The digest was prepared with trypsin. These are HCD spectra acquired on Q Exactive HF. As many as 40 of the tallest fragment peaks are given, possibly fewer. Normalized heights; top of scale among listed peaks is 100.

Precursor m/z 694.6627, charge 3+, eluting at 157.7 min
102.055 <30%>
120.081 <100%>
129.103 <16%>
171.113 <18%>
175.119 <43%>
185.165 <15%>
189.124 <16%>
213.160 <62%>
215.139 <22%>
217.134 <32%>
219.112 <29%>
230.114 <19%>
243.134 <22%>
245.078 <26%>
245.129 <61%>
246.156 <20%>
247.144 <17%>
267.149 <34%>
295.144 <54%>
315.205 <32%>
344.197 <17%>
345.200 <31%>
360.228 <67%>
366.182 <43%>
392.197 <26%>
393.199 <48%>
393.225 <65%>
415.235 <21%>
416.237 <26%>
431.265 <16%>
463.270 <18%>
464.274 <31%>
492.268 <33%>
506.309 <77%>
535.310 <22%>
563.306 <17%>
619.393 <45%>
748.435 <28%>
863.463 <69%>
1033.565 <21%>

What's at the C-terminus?
R, arginine.

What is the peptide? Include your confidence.
LEGMEESGSEGLDELIFAR
Match confidence: firm, 99%
Other contenders: none in contention

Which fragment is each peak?
ion	m/z
immonium E	102.055
immonium F	120.081
y_1	175.119
a_2	215.139
b_2	243.134
y_2	246.156
y_3	393.225
y_4	506.309
y_5	619.393
y_6	748.435
y_7	863.463
y_9	1033.565